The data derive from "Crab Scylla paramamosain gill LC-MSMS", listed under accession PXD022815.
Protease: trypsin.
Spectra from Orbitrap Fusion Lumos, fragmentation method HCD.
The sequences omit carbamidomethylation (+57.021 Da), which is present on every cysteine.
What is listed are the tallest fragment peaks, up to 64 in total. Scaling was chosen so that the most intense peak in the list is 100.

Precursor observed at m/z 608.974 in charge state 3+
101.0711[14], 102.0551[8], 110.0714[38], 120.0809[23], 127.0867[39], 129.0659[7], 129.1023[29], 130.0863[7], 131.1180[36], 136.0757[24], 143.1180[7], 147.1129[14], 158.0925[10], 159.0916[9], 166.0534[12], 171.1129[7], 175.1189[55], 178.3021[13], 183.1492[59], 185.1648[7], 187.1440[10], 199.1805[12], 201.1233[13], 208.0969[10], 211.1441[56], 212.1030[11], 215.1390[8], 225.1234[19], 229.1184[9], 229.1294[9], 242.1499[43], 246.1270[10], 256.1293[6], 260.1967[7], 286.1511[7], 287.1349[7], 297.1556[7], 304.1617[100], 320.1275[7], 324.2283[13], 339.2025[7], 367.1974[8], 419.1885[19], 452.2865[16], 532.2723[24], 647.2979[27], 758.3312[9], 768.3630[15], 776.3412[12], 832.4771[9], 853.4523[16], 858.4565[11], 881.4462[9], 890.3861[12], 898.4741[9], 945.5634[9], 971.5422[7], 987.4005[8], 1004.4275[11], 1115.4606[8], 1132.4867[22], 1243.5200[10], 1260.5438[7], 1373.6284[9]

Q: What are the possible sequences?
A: LQPIIQGANNEDIDER
How sure: confident, 99%

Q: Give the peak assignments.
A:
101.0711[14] imm(Q), 102.0551[8] imm(E), 110.0714[38] ?, 120.0809[23] ?, 127.0867[39] ?, 129.0659[7] internal GA, 129.1023[29] ?, 130.0863[7] ?, 131.1180[36] ?, 136.0757[24] ?, 143.1180[7] ?, 147.1129[14] ?, 158.0925[10] y1-17, 159.0916[9] ?, 166.0534[12] ?, 171.1129[7] ?, 175.1189[55] y1, 178.3021[13] ?, 183.1492[59] internal PI-28, 185.1648[7] ?, 187.1440[10] ?, 199.1805[12] ?, 201.1233[13] internal DI-28, 208.0969[10] ?, 211.1441[56] internal PI, 212.1030[11] ?, 215.1390[8] ?, 225.1234[19] b2-17, 229.1184[9] internal DI, 229.1294[9] ?, 242.1499[43] b2, 246.1270[10] ?, 256.1293[6] ?, 260.1967[7] ?, 286.1511[7] y2-18, 287.1349[7] y2-17, 297.1556[7] ?, 304.1617[100] y2, 320.1275[7] ?, 324.2283[13] internal PII, 339.2025[7] b3, 367.1974[8] ?, 419.1885[19] y3, 452.2865[16] b4, 532.2723[24] y4, 647.2979[27] y5, 758.3312[9] y6-18, 768.3630[15] ?, 776.3412[12] y6, 832.4771[9] ?, 853.4523[16] ?, 858.4565[11] ?, 881.4462[9] ?, 890.3861[12] y7, 898.4741[9] ?, 945.5634[9] ?, 971.5422[7] ?, 987.4005[8] y8-17, 1004.4275[11] y8, 1115.4606[8] y10-17, 1132.4867[22] y10, 1243.5200[10] y11-17, 1260.5438[7] y11, 1373.6284[9] y12

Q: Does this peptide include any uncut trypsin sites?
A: Count: 0.

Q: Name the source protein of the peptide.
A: Clotting protein (A0A3G1VUM8), residues 564 to 579 (other genes whose proteins hold it: 1).

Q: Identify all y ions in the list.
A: y1, y2, y3, y4, y5, y6, y7, y8, y10, y11 and y12.

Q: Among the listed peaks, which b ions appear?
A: b2, b3 and b4.